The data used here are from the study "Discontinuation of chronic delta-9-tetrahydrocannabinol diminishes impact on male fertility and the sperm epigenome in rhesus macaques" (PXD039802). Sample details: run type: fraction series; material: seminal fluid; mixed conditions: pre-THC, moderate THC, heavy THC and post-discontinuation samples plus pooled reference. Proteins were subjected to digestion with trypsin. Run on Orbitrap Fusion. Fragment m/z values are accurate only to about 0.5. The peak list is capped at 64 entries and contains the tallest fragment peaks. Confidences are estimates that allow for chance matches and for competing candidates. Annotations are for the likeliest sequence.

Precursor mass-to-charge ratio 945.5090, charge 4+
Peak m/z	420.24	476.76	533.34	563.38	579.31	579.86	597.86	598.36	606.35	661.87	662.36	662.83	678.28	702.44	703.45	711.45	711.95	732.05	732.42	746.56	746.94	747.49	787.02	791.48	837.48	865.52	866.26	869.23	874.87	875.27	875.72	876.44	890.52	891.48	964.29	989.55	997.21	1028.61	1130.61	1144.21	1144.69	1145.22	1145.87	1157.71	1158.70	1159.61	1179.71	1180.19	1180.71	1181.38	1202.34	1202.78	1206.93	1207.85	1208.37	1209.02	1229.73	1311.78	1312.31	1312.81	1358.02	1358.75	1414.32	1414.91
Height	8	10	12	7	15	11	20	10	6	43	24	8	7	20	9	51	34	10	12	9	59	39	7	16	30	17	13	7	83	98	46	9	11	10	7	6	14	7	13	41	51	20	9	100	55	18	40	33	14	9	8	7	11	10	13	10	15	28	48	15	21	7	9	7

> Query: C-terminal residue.
The residue is arginine (R).

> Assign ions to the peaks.
y5+ at 563.38; y6+ +D at 678.28; y7+ +I at 791.48; y8+ +V at 890.52; y9+ +V at 989.55; y11+ +PA at 1157.71; y11++ at 579.31; y19++ at 1144.21; y20++ +A at 1179.71; y23++ +EQV at 1358.02; y24++ +L at 1414.32; b3+ +[TMTpro]-AYY at 702.44; b4++ +H at 420.24; b5++ +L at 476.76; b6++ +L at 533.34; b7++ +E at 597.86; b8++ +Q at 661.87; b9++ +V at 711.45; b10++ +A at 746.94; b14+++ at 732.42; b17+++ +EEG at 837.48; b18++ +I at 1311.78; b18+++ at 875.27; b22+++ at 997.21; b3+ isotope at 703.45; y11+ isotope at 1158.70

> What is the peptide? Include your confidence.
{"[TMTpro]-AYYHLLEQVAPK[TMTpro]GDEEGIPAVVIDMSGLR": "99%"}

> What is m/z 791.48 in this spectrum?
The peak at m/z 791.48 is y7+: the last 7 residues (IDMSGLR), charge 1+.

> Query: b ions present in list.
b3, b4, b5, b6, b7, b8, b9, b10, b14, b17, b18 and b22.

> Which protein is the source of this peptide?
Lymphocyte cytosolic protein 1 (LCP1, F7HQU5), residues 307 to 335 (shared; other genes: 1).

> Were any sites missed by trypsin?
n = 1; after K12.